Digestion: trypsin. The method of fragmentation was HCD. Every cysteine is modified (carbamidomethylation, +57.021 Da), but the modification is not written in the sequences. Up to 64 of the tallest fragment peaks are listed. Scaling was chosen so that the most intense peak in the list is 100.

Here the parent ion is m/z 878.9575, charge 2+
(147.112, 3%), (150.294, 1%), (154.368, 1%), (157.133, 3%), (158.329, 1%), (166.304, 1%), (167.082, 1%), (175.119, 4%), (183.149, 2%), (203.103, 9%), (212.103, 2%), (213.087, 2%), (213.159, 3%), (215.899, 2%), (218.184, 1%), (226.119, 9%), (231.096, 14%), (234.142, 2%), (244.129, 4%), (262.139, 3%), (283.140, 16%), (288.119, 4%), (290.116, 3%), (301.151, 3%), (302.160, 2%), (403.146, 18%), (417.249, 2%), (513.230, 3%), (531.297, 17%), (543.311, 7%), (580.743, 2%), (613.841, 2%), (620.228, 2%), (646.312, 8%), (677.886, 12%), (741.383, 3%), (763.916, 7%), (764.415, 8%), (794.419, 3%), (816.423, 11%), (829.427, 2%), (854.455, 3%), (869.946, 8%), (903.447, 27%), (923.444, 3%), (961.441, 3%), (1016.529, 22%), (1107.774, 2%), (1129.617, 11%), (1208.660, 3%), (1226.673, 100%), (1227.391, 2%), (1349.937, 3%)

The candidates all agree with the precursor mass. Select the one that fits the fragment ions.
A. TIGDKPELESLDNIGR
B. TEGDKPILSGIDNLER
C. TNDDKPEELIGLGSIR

Answer: B, TEGDKPILSGIDNLER. The b and y ions that match come to 5 for A, 17 for B and 1 for C.

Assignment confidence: 0.99
Ion assignments: 175.119 y1 | 417.249 y3 | 531.297 y4 | 646.312 y5 | 816.423 y7 | 903.447 y8 | 1016.529 y9 | 1129.617 y10 | 1226.673 y11 | 613.841 y11++ | 677.886 y12++ | 763.916 y14++ | 231.096 b2 | 288.119 b3 | 403.146 b4 | 741.383 b7 | 854.455 b8 | 1208.660 y11-H2O | 213.087 b2-H2O | 513.230 b5-H2O | 203.103 a2 | 869.946 precursor-H2O++ | 244.129 int DK | 301.151 int GDK | 764.415 y14++ isotope